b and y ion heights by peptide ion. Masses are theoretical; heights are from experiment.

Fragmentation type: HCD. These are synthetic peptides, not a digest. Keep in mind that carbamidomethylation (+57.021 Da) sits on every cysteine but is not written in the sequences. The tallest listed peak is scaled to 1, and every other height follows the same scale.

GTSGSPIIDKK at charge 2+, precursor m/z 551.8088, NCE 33
713.456;1.000 = y6
944.541;0.570 = y9
275.208;0.460 = y2
857.509;0.350 = y8
390.235;0.290 = y3
357.231;0.280 = y6²⁺
503.319;0.270 = y4
159.076;0.250 = b2
472.774;0.220 = y9²⁺
800.488;0.190 = y7
147.113;0.130 = y1
616.403;0.090 = y5
390.162;0.070 = b5
400.747;0.070 = y7²⁺
429.258;0.050 = y8²⁺
523.298;0.050 = y10²⁺
246.108;0.030 = b3
303.130;0.030 = b4
600.299;0.020 = b7
828.410;0.010 = b9

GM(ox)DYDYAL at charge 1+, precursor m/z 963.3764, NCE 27
320.091;1.000 = b3
598.181;0.730 = b5
761.245;0.460 = b6
205.064;0.430 = b2
483.154;0.400 = b4
832.282;0.370 = b7
366.202;0.060 = y3
203.139;0.050 = y2

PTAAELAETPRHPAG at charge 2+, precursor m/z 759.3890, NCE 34
935.469;1.000 = y9
1048.553;0.670 = y10
864.432;0.580 = y8
634.342;0.530 = y6
244.129;0.490 = y3
735.390;0.470 = y7
270.145;0.460 = b3
470.225;0.450 = b5
1177.596;0.420 = y11
199.108;0.350 = b2
341.182;0.350 = b4
1248.633;0.320 = y12
1319.670;0.280 = y13
583.309;0.170 = b6
1274.649;0.140 = b12
1420.718;0.120 = y14
381.188;0.100 = y4
710.863;0.080 = y14²⁺
1137.590;0.070 = b11
537.289;0.060 = y5
660.339;0.060 = y13²⁺
783.388;0.060 = b8
637.828;0.050 = b12²⁺
654.346;0.050 = b7
721.873;0.040 = b14²⁺
884.436;0.040 = b9
468.238;0.030 = y9²⁺
589.302;0.030 = y11²⁺

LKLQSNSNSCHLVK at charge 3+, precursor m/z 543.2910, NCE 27
693.843;1.000 = y12²⁺
242.186;0.270 = b2
637.301;0.210 = y11²⁺
573.272;0.180 = y10²⁺
147.113;0.170 = y1
743.387;0.170 = y6
757.891;0.170 = y13²⁺
691.846;0.130 = b12²⁺
741.380;0.120 = b13²⁺
1145.537;0.120 = y10
246.181;0.090 = y2
635.304;0.090 = b11²⁺
857.430;0.090 = y7
656.355;0.080 = y5
355.270;0.070 = b3
359.265;0.050 = y3
372.197;0.050 = y6²⁺
429.219;0.050 = y7²⁺
496.324;0.050 = y4
944.462;0.050 = y8
443.243;0.040 = b8²⁺
472.735;0.040 = y8²⁺
483.329;0.030 = b4
486.759;0.030 = b9²⁺
529.756;0.030 = y9²⁺
771.436;0.030 = b7
386.222;0.020 = b7²⁺
885.479;0.020 = b8